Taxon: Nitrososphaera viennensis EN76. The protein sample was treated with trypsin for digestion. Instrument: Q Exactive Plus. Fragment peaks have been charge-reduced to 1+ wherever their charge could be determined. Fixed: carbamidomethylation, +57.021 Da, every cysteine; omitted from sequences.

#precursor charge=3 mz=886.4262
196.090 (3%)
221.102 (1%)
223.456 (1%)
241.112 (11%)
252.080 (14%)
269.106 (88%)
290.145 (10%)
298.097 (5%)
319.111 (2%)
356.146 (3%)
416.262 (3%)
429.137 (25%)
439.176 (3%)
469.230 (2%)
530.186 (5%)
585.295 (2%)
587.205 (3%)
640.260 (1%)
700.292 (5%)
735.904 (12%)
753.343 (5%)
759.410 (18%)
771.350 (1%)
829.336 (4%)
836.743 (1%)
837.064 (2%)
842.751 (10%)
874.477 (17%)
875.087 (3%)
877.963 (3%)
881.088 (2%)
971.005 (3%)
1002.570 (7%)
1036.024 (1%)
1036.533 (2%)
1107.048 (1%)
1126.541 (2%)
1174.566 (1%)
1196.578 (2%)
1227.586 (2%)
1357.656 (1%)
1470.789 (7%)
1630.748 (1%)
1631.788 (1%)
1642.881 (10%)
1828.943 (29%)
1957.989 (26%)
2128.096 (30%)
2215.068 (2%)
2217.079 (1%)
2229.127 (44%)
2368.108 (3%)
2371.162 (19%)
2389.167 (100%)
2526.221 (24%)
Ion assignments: 290.15 y2 | 759.41 y6 | 1642.88 y14 | 1828.94 y16 | 1957.99 y17 | 1036.02 y18²⁺ | 2128.10 y19 | 2229.13 y20 | 2389.17 y21 | 2526.22 y22 | 842.75 y22³⁺ | 269.11 b2 | 429.14 b3 | 530.19 b4 | 587.21 b5 | 700.29 b6 | 829.34 b7 | 2368.11 b21 | 877.96 y15-NH3²⁺ | 2371.16 y21-H2O | 241.11 a2 | 298.10 internal HC | 1036.53 y18²⁺ 13C
Candidate: MHCTGLEGEGIKEIVEDARIEDR (highly likely, 90%)
Modifications: only the fixed ones | Molecular formula: C109H181N33O40S2 | Calculated mass: 2656.2585 Da | Precursor mass error: -0.7 ppm | Bond coverage: 10 of 22 | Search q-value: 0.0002 | Neutral mass: 2656.257 Da